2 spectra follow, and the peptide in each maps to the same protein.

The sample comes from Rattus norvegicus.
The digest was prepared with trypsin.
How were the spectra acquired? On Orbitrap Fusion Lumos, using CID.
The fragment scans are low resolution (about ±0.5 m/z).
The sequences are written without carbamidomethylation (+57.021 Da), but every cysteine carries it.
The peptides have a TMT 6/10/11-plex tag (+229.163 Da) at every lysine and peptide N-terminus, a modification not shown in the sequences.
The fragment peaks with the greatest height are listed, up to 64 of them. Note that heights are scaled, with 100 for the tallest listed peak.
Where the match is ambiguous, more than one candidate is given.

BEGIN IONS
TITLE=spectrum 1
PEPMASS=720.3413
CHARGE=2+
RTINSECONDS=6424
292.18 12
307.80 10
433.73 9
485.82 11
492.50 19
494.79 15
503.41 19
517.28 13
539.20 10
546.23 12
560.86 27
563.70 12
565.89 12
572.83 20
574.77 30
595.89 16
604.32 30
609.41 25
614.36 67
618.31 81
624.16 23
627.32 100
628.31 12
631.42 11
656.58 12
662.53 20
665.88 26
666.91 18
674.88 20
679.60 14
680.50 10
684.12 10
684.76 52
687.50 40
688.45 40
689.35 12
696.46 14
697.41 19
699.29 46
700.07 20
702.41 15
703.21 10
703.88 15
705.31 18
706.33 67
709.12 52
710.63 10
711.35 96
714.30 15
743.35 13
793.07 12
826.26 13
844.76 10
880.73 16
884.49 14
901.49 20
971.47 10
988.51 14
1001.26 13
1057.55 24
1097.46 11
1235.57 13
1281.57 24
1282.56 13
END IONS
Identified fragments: [(711.35, "parent-H2O++"), (618.31, "b9++"), (614.36, "b3"), (574.77, "b8++"), (901.49, "b6"), (697.41, "y6"), (884.49, "b6-NH3"), (988.51, "b7"), (826.26, "y7"), (743.35, "b4"), (1235.57, "b9"), (292.18, "y2"), (1097.46, "y9"), (539.20, "y4"), (971.47, "b7-NH3")]
Potential peptides:
1. IRDESASCSW | confident

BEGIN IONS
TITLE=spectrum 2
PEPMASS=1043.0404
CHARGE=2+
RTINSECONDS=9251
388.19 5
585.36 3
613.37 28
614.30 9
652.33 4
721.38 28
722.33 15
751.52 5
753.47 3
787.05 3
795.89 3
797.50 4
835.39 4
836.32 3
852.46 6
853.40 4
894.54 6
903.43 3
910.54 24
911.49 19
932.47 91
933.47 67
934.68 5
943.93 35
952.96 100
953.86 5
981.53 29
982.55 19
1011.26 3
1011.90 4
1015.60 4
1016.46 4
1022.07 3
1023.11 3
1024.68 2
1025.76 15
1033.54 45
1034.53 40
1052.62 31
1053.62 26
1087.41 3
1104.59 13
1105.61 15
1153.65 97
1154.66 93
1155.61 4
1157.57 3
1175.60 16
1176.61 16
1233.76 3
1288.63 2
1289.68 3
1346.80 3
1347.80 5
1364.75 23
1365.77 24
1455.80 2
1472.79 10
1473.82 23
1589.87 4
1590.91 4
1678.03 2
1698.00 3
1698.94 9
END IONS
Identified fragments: [(1153.65, "b10"), (932.47, "y9"), (933.47, "y9 13C"), (1033.54, "y10"), (1052.62, "b9"), (981.53, "b8"), (721.38, "y7"), (613.37, "b4"), (1365.77, "b12 13C"), (910.54, "b7"), (1364.75, "b12"), (982.55, "b8 13C"), (1175.60, "y12"), (722.33, "y7 13C"), (1104.59, "y11"), (1472.79, "y15"), (614.30, "b4 13C"), (388.19, "b2"), (1347.80, "b12-NH3"), (797.50, "b6"), (835.39, "y8"), (1590.91, "b15 13C"), (1016.46, "y10-NH3"), (1589.87, "b15"), (1015.60, "y10-H2O"), (1698.00, "y17"), (1346.80, "b12-H2O"), (1157.57, "y12-H2O"), (1233.76, "b11-NH3"), (585.36, "a4"), (1455.80, "y15-NH3"), (1024.68, "a9"), (1288.63, "y13")]
Potential peptides:
1. SAPQPSLAATPNPGASQVY | confident

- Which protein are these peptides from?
  Xylulose kinase (Xylb, Q3MIF4).

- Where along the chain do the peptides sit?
  IRDESASCSW (346-355), SAPQPSLAATPNPGASQVY (495-513).

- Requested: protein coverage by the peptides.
  The peptides include 29 of the 536 residues of the protein (5%).